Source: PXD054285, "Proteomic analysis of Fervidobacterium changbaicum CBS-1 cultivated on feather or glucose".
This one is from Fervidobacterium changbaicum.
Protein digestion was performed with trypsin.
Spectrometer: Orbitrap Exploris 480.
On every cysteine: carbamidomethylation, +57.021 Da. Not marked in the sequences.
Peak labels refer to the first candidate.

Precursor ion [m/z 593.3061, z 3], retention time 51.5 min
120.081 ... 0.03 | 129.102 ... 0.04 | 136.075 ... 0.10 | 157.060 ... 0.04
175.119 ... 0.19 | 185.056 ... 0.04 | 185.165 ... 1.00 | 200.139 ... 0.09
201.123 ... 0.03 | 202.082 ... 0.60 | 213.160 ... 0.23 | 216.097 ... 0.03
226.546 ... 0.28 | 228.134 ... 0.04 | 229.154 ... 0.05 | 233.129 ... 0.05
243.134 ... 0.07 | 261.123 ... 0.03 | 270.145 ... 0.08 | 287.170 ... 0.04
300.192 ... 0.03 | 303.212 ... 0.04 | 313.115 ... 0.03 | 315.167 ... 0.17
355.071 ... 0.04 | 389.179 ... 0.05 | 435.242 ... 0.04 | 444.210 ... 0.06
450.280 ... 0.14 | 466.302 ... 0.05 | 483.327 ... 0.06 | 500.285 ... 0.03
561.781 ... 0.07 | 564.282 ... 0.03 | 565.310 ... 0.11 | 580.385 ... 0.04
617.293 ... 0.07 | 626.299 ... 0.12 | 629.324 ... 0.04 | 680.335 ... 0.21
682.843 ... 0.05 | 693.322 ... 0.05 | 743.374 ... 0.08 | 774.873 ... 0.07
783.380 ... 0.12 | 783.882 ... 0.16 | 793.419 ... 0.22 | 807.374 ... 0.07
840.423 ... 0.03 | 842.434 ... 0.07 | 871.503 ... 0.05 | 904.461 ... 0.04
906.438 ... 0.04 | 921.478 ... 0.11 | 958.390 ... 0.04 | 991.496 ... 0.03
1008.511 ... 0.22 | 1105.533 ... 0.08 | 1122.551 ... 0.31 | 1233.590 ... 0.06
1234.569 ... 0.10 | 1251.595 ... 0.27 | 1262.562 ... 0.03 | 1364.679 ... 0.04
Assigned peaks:
120.08 → F immonium
175.12 → y1
185.17 → a2
200.14 → int NI-CO
201.12 → int IS
202.08 → int SN
213.16 → b2
216.10 → int SQ
228.13 → int NI
243.13 → int IE
300.19 → b3
303.21 → y2
315.17 → int ISN
444.21 → int SNIE
450.28 → y3
561.78 → y9^2+
565.31 → y4
617.29 → y10-H2O^2+
626.30 → y10^2+
680.34 → y5
682.84 → y11^2+
774.87 → y13-NH3^2+
783.38 → y13^2+
783.88 → y13^2+ isotope
793.42 → y6
921.48 → y7
1008.51 → y8
1105.53 → y9-NH3
1122.55 → y9
1233.59 → y10-H2O
1234.57 → y10-NH3
1251.60 → y10
1364.68 → y11
What it could be:
- VISNIENSQLDDFKR - firm, 99%
Molecular formula: C76H124N22O27
Monoisotopic mass: 1776.9006 Da
Explained intensity: 75%
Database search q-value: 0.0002
Source protein: ABC transporter permease (CBS1_04830, A0ABX5QRX3)
Position in protein: 484-498
Taxon: Fervidobacterium changbaicum
Neutral mass: 1776.896 Da
Order not shown by the fragments: V1-I2
Probably mixed in: KLLQPYQVNEELM(ox)R (3+), giving b4 483.33, y4 564.28, b5 580.39, y5 693.32, b7 871.50, y7 906.44